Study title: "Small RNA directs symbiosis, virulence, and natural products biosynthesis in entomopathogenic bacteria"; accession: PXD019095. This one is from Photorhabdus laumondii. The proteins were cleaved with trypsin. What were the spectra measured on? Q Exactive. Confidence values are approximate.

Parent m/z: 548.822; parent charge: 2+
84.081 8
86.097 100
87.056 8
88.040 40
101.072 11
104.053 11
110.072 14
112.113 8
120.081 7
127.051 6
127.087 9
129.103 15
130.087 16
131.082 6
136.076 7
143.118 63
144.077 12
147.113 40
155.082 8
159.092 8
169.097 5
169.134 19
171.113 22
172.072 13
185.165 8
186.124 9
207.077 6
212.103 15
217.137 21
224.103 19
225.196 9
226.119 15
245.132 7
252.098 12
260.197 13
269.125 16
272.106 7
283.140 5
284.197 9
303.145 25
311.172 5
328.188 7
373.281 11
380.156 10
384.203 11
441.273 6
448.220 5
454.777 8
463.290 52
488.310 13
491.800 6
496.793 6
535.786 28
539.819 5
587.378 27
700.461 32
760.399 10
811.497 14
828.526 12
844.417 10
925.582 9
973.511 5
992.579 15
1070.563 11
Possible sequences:
#1 NGPQLVDLIK, 99%
Elemental formula: C49H85N13O15 | Theoretical neutral mass: 1095.6288 Da | Backbone bonds with an ion: 9 of 9 | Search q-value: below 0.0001 | Protein match: Glutamate--tRNA ligase (gltX, Q7N6Y2) | Protein positions: 337-346 | Organism: Photorhabdus laumondii | Precursor neutral mass: 1095.629 Da
Peak identities:
- imm. K-NH3, 84.081
- imm. L/I, 86.097
- a(1), 87.056
- imm. D, 88.040
- imm. Q, 101.072
- internal GP-CO, 127.087
- y(1)-H2O, 129.103
- y(1)-NH3, 130.087
- a(2), 144.077
- y(1), 147.113
- internal GP, 155.082
- b(2), 172.072
- internal PQ, 226.119
- b(3)-NH3, 252.098
- y(2), 260.197
- b(3), 269.125
- internal GPQ, 283.140
- internal LVD, 328.188
- y(3), 373.281
- b(4)-NH3, 380.156
- internal LVDL, 441.273
- y(8)-NH3²⁺, 454.777
- y(8)²⁺, 463.290
- y(4), 488.310
- y(9)²⁺, 491.800
- p-H2O²⁺, 539.819
- y(5), 587.378
- y(6), 700.461
- y(7)-NH3, 811.497
- y(7), 828.526